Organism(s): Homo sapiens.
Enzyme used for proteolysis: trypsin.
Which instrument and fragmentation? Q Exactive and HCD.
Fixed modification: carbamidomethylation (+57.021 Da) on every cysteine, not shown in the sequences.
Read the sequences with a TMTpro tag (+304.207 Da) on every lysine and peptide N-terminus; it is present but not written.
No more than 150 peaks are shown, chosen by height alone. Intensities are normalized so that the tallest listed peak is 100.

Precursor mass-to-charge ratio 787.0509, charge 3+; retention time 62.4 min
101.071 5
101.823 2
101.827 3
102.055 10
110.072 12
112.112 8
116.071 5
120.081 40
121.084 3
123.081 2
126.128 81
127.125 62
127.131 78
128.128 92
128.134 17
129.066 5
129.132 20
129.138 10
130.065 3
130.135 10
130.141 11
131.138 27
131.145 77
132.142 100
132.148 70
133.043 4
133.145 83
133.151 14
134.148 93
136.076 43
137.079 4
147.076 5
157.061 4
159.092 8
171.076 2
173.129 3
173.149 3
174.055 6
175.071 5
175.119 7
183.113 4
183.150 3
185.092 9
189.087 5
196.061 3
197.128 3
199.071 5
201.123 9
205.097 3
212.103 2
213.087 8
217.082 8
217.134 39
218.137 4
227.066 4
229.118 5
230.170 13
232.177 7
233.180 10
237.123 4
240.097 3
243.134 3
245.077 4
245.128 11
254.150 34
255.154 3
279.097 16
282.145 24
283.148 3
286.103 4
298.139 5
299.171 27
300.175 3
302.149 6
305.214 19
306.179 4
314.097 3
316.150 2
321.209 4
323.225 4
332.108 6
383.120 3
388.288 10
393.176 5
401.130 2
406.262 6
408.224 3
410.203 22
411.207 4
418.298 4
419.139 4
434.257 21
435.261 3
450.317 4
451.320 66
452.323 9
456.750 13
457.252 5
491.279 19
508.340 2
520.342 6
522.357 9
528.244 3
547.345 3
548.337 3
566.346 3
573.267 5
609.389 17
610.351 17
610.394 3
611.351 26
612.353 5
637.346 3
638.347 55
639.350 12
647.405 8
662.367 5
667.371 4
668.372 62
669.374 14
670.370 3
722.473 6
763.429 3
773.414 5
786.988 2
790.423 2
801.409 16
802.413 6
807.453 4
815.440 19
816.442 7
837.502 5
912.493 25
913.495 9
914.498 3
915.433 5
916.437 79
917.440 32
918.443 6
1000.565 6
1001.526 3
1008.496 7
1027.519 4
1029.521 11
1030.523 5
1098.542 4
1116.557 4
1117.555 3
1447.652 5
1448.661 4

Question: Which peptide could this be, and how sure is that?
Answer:
- EGFYDLSSEDPFGCK | firm

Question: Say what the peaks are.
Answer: 132.142 (tag reporter), 134.148 (tag reporter), 128.128 (tag reporter), 133.145 (tag reporter), 126.128 (tag reporter), 916.437 (b5), 127.131 (tag reporter), 131.145 (tag reporter), 132.148 (tag reporter), 451.320 (y1), 668.372 (y3), 127.125 (tag reporter), 638.347 (b3), 136.076 (imm Y), 120.081 (imm F), 217.134 (internal PF-CO), 917.440 (b5 iso1), 131.138 (tag reporter), 611.351 (y2), 912.493 (y5), 434.257 (b1), 129.132 (tag reporter), 305.214 (cleaved tag), 815.440 (y4), 491.279 (b2), 610.351 (a3), 128.134 (tag reporter), 279.097 (internal YD), 801.409 (b4), 133.151 (tag reporter), 669.374 (y3 iso1), 456.750 (y5^2), 639.350 (b3 iso1), 1029.521 (b6), 130.141 (tag reporter), 245.128 (internal PF), 102.055 (imm E), 130.135 (tag reporter), 129.138 (tag reporter), 201.123 (internal LS), 913.495 (y5 iso1), 452.323 (y1 iso1), 185.092 (internal DP-CO), 217.082 (internal SE), 213.087 (internal DP), 816.442 (y4 iso1), 918.443 (b5 iso2), 332.108 (internal SED), 302.149 (internal PFG), 802.413 (b4 iso1), 406.262 (a1), 1447.652 (b10), 175.071 (internal SS), 457.252 (y5^2 iso1), 773.414 (a4), 229.118 (internal DL), 298.139 (internal DLS-H2O), 612.353 (y2 iso1), 189.087 (internal SE-CO), 199.071 (internal SE-H2O), 1030.523 (b6 iso1), 147.076 (internal SS-CO), 227.066 (internal ED-H2O), 1116.557 (b7), 1098.542 (b7-H2O), 218.137 (internal PF-CO iso1), 245.077 (internal ED), 137.079 (imm Y iso1), 133.043 (imm C(cam)), 1027.519 (y6), 183.113 (internal LS-H2O), 1448.661 (b10 iso1), 157.061 (internal SS-H2O), 419.139 (internal SSED), 306.179 (y2^2), 914.498 (y5 iso2), 205.097 (internal GF), 173.129 (internal LS-CO), 314.097 (internal SED-H2O), 121.084 (imm F iso1), 1117.555 (b7 iso1), 435.261 (b1 iso1), 1001.526 (a6), 408.224 (y4^2), 316.150 (internal DLS)